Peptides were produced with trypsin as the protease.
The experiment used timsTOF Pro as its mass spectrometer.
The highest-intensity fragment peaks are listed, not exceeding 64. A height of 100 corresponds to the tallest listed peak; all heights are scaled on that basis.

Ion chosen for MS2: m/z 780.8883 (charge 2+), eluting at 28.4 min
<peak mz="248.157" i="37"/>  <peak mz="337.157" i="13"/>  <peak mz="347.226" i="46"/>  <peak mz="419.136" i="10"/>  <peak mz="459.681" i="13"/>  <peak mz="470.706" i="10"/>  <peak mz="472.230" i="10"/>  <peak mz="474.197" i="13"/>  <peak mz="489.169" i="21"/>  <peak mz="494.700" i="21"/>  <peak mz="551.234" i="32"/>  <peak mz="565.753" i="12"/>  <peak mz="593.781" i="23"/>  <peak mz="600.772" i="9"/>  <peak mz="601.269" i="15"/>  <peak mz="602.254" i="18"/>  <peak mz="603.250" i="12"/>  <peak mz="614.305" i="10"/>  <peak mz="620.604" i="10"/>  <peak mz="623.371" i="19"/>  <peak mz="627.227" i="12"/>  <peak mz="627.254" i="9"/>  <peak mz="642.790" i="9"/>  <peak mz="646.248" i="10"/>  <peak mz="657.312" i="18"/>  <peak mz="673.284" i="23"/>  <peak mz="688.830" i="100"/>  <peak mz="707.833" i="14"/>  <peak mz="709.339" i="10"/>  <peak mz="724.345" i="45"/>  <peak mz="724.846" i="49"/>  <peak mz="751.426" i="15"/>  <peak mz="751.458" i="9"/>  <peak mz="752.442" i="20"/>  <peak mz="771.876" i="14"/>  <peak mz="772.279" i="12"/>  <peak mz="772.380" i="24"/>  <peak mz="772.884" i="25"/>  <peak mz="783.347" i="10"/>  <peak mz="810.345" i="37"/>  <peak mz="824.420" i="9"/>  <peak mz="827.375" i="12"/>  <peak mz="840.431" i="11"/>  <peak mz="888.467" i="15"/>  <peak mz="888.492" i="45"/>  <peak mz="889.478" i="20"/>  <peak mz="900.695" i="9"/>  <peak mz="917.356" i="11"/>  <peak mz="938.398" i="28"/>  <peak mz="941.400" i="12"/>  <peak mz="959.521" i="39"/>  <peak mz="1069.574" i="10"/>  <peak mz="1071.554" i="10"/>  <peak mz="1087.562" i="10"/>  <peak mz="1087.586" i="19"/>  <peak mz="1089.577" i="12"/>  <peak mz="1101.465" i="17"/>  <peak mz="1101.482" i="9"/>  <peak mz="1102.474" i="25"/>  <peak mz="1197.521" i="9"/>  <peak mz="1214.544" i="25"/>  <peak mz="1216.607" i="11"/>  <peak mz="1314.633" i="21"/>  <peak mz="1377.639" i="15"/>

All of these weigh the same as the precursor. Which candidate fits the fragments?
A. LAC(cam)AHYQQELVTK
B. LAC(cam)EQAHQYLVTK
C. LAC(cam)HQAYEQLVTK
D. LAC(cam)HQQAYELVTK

Answer B: LAC(cam)EQAHQYLVTK. How many b and y ions does each candidate match? 9 for A, 19 for B, 9 for C and 9 for D.

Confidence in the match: 99%
What each peak is: y_2+ 248.157; internal QAH 337.157; y_3+ 347.226; b_4+ 474.197; internal AC(cam)EQ 489.169; b_9++ 551.234; b_5+ 602.254; y_5+ 623.371; b_11++ 657.312; b_6+ 673.284; y_11++ 688.830; b_12++ 707.833; y_12++ 724.345; y_12++ M+1 724.846; y_6+ 751.426; p-H2O++ 771.876; p-NH3++ 772.380; p-NH3++ M+1 772.884; b_7+ 810.345; y_7+ 888.492; b_8+ 938.398; y_8+ 959.521; y_9-H2O+ 1069.574; y_9+ 1087.586; b_9+ 1101.482; b_10-NH3+ 1197.521; b_10+ 1214.544; y_10+ 1216.607